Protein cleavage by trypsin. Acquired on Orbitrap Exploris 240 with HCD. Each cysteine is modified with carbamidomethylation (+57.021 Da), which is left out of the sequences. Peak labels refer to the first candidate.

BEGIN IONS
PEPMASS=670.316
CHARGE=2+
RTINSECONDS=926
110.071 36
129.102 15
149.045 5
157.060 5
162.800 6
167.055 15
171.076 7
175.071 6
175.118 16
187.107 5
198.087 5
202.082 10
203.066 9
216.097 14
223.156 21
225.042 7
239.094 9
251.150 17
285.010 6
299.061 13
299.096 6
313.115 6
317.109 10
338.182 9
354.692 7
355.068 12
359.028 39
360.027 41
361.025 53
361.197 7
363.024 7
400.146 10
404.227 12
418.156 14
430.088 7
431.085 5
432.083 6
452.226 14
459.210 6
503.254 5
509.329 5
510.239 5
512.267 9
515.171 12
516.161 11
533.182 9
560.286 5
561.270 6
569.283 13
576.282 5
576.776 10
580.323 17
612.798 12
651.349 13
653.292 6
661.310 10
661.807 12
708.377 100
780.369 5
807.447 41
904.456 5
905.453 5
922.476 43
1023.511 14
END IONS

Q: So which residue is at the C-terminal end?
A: The residue is arginine (R).

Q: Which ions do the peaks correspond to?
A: 175.071 [a2]; 175.118 [y1]; 198.087 [int. NT-H2O]; 202.082 [int. SN]; 203.066 [b2]; 216.097 [int. NT]; 299.096 [b3-H2O]; 317.109 [b3]; 338.182 [y2]; 354.692 [y6++]; 400.146 [b4-H2O]; 404.227 [y7++]; 418.156 [b4]; 452.226 [y3]; 503.254 [y9-H2O++]; 512.267 [y9++]; 515.171 [b5-H2O]; 516.161 [b5-NH3]; 533.182 [b5]; 560.286 [y10-H2O++]; 569.283 [y10++]; 580.323 [y4]; 612.798 [y11++]; 651.349 [y5]; 661.310 [prec-H2O++]; 661.807 [prec-NH3++]; 708.377 [y6]; 807.447 [y7]; 904.456 [y8-H2O]; 905.453 [y8-NH3]; 922.476 [y8]; 1023.511 [y9]

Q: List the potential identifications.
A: DSNTDVGAKNYR
Probability correct: 0.99
Also possible: nothing close

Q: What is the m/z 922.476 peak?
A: The identity of the m/z 922.476 peak is y8: the last 8 residues (DVGAKNYR), charge 1+.

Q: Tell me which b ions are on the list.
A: b2, b3, b4 and b5.

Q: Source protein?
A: Phenylalanine--tRNA ligase beta subunit (FARSB, Q9NSD9), residues 484 to 495.

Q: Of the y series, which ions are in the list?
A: y1, y2, y3, y4, y5, y6, y7, y8, y9, y10 and y11.